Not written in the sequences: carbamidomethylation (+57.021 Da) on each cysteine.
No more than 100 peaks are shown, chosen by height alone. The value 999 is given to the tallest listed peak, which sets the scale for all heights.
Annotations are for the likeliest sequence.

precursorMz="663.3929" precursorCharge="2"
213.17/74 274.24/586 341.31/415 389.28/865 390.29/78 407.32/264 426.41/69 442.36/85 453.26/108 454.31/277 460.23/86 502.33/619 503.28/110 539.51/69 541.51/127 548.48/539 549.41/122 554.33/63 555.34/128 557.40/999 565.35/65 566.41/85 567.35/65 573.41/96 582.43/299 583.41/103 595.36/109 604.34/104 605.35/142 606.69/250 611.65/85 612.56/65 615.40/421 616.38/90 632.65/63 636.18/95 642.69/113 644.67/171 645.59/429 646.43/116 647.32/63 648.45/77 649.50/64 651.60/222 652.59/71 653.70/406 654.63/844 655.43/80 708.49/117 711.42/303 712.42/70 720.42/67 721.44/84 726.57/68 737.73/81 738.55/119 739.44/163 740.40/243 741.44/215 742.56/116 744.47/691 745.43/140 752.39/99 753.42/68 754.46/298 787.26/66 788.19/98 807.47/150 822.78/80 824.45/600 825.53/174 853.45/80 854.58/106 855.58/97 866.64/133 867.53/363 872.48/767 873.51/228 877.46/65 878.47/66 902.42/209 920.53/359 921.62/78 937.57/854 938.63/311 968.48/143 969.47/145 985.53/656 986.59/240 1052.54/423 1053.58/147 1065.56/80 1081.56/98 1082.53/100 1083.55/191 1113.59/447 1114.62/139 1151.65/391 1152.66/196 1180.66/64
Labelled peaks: 274.24 (y2); 389.28 (y3); 502.33 (y4); 615.40 (y5); 744.47 (y6); 872.48 (y7); 985.53 (y8); 1113.59 (y9); 557.40 (y9++); 213.17 (b2); 341.31 (b3); 454.31 (b4); 582.43 (b5); 711.42 (b6); 824.45 (b7); 937.57 (b8); 1052.54 (b9); 1151.65 (b10); 726.57 (y6-H2O); 565.35 (b5-NH3); 807.47 (b7-NH3); 920.53 (b8-NH3); 426.41 (a4); 554.33 (a5); 654.63 (parent-H2O++); 390.29 (y3 isotope); 503.28 (y4 isotope); 583.41 (b5 isotope); 616.38 (y5 isotope); 712.42 (b6 isotope); 745.43 (y6 isotope); 825.53 (b7 isotope); 873.51 (y7 isotope); 921.62 (b8-NH3 isotope); 938.63 (b8 isotope); 986.59 (y8 isotope); 1053.58 (b9 isotope); 1114.62 (y9 isotope); 1152.66 (b10 isotope)
Best candidate: IVQLQELLDVR
Confidence in the match: 0.99
Other contenders: -
Modifications: none
Monoisotopic mass: 1324.7715 Da
Precursor mass error: -0.2 ppm
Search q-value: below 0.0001

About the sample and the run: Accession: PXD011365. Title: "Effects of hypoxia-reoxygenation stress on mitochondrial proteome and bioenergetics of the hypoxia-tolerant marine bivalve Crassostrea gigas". The material is from Magallana gigas. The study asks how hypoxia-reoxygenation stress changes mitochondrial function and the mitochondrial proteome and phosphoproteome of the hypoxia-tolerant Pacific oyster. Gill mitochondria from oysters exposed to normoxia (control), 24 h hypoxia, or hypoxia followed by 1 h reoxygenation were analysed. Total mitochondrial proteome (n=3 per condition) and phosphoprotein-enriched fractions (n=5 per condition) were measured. The protein sample was treated with trypsin for digestion. Fragment m/z values are accurate only to about 0.5.